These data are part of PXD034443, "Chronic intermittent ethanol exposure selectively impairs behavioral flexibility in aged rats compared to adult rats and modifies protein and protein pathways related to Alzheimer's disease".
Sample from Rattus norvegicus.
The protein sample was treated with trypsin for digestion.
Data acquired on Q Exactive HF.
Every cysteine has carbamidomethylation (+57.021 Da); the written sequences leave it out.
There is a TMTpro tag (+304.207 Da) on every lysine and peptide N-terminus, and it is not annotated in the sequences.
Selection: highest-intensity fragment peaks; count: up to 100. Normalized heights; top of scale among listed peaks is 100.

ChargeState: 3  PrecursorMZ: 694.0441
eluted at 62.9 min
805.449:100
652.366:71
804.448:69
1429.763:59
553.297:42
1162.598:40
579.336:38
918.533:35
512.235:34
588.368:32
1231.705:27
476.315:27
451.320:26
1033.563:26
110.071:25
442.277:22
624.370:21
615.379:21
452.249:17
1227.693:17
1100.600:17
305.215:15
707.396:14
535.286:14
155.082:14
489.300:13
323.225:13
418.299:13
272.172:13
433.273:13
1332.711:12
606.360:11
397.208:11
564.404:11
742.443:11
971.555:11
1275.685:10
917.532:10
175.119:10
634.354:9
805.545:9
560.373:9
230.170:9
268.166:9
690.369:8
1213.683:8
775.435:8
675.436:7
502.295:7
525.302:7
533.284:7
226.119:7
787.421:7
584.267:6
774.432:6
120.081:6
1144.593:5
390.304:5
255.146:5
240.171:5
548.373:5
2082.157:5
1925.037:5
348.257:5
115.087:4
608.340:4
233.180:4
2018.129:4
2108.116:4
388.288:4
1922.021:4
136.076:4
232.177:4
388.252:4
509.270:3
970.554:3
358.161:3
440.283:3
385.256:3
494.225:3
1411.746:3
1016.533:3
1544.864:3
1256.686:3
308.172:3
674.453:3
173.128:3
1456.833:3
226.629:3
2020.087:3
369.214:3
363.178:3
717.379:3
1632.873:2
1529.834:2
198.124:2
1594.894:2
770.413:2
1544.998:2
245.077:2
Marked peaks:
ion	m/z
y1 +R	175.119
y2 +P	272.172
y3 +L	385.256
y4 +G	442.277
y5 +H	579.336
y6 +Q	707.396
y7 +P	804.448
y8 +L	917.532
b1 +M(+15.99)	452.249
b2 +T	553.297
b3 +V	652.366
y2-17	255.146
y6-17	690.369
y7-17	787.421
y11-18	1256.686
b2-64	489.300
b2-18	535.286
b3-64	588.368
b3-18	634.354
b5-64	742.443
a2	525.302
a3	624.370
int. PGL	268.166
int. HGL	308.172
int. LED	358.161
int. PQH	363.178
int. PGLE	397.208
int. PGLED	512.235
int. PQHGL	533.284
immonium H	110.071
whole tag	305.215
Assignment: M(+15.99)TVPGLEDLPQHGLPR
Chance of being right: 0.99
Elemental formula: C85[13C]7H151N23[15N]2O27S | Calculated monoisotopic mass: 2079.1108 Da | Precursor mass error: -0.1 ppm | Matched intensity: 43% | From protein: Fatty acid synthase (Fasn, P12785) | Location: 1160-1175 | Order taken from the database: P4-D8